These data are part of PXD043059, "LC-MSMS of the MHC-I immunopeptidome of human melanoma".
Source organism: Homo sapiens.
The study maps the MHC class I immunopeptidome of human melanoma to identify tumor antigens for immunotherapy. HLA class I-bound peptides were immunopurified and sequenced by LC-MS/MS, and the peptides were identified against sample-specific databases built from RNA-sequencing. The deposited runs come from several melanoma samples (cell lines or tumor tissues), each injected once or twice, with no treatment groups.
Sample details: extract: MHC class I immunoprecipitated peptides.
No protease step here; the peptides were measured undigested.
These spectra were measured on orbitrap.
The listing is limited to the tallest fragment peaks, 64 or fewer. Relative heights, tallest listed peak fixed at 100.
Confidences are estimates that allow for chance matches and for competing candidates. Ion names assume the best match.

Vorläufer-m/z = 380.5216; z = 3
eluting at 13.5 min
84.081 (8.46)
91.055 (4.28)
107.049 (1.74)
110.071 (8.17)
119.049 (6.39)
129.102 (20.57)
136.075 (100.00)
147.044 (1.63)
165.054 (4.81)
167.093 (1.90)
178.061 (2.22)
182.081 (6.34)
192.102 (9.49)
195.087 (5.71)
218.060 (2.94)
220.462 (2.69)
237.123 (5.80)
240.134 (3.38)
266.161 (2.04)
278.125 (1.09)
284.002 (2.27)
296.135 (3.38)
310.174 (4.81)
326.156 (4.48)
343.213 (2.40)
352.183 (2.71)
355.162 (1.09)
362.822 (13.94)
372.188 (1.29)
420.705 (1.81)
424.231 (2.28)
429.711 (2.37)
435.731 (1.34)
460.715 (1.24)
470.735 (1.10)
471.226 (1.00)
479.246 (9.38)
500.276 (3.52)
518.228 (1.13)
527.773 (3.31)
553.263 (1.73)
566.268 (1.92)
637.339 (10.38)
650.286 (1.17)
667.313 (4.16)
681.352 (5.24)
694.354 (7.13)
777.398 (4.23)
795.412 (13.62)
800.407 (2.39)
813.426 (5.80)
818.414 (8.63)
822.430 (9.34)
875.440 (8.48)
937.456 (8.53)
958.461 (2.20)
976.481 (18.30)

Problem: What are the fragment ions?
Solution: 182.081 y1+ +Y | 310.174 y2+ +K | 553.263 y4+ +NE | 681.352 y5+ +K | 818.414 y6+ +H | 875.440 y7+ +G | 976.481 y8+ +T | 958.461 b8+ | 800.407 y6-H2O+ | 429.711 y7-NH3++ | 470.735 b8-H2O++ | 471.226 b8-NH3++ | 237.123 a2+ | 167.093 GH-CO internal | 195.087 GH internal | 266.161 HK internal | 278.125 TGH-H2O internal | 296.135 TGH internal | 372.188 KNE internal | 424.231 TGHK internal | 84.081 immonium K-NH3 | 110.071 immonium H | 136.075 immonium Y

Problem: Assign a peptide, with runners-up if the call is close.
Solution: YTGHKNEKY, high

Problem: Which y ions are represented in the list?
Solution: y1, y2, y4, y5, y6, y7 and y8.

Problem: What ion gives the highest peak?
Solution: That peak, m/z 136.075, is immonium Y: the immonium ion of tyrosine.

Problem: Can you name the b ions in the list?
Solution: b8.

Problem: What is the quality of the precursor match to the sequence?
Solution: Referenced to the computed m/z of 380.5209, the error is +2.0 ppm.